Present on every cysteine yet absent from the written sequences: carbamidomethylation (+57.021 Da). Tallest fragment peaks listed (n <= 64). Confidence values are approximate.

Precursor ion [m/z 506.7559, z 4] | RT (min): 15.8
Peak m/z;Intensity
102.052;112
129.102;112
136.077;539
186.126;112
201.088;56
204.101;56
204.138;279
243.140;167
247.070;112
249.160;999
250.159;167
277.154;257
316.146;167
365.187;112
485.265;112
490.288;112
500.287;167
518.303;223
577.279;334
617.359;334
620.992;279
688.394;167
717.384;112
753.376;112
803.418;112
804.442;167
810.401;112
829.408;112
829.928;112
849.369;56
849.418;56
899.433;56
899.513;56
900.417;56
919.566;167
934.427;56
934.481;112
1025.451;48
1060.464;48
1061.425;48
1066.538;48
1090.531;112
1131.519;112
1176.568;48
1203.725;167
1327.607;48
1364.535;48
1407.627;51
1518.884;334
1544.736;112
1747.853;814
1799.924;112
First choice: YIENAKEIEMDAVAKDGK
Probability: 90%
Mods: none; Intensity explained: 53%; Cleavages seen: 8 of 17; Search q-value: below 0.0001; Residues whose order the peaks leave open: E3-E9, A14-D16, G17-K18
Assigned peaks:
- y2+, 204.138
- y5+, 518.303
- y6+, 617.359
- y7+, 688.394
- y8+, 803.418
- y9+, 934.481
- y16+, 1747.853
- y17+++, 620.992
- b2+, 277.154
- b9+, 1090.531
- b12+, 1407.627
- y1-H2O+, 129.102
- y5-H2O+, 500.287
- a2+, 249.160
- imm(Y), 136.077

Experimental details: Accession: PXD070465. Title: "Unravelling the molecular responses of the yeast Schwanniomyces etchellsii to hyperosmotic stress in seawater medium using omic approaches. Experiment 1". The sample: organism: Schwanniomyces etchellsii; strain: CECT 11406; material: yeast cells. Proteins were subjected to digestion with trypsin. Instrument: TripleTOF 6600+.